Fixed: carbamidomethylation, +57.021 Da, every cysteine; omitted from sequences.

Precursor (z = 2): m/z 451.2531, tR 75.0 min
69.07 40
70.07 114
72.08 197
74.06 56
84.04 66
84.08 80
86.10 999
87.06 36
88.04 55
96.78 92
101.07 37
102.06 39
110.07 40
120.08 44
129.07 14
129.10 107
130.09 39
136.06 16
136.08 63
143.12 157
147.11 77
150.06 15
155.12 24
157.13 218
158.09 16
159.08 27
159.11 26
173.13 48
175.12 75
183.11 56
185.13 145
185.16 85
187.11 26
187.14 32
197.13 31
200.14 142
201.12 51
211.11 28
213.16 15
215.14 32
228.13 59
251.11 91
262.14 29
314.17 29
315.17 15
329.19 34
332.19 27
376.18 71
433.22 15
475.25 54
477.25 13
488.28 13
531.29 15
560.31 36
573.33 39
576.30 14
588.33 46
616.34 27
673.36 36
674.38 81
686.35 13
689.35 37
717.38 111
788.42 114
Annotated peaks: 86.10 immonium L/I | 157.13 a2 | 72.08 immonium V | 185.13 b2 | 788.42 y7 | 717.38 y6 | 129.10 y1-H2O | 185.16 internal LV-CO | 84.08 immonium K-NH3 | 147.11 y1 | 376.18 y3 | 84.04 immonium E-H2O | 88.04 immonium D | 475.25 y4 | 588.33 y5 | 102.06 immonium E | 130.09 y1-NH3 | 87.06 immonium N | 262.14 y2 | 314.17 b3 | 213.16 internal LV
Best hit: IAELVNDK, 99%
Molecular formula: C39H68N10O14 | Calculated mass: 900.4916 Da | Precursor error: +0.0 ppm | Bond coverage: 7 of 7 | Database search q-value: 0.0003 | Observed mass: 900.492 Da | Stretches of unproven order: none

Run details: The digest was prepared with trypsin. Which instrument and fragmentation? Q Exactive and HCD.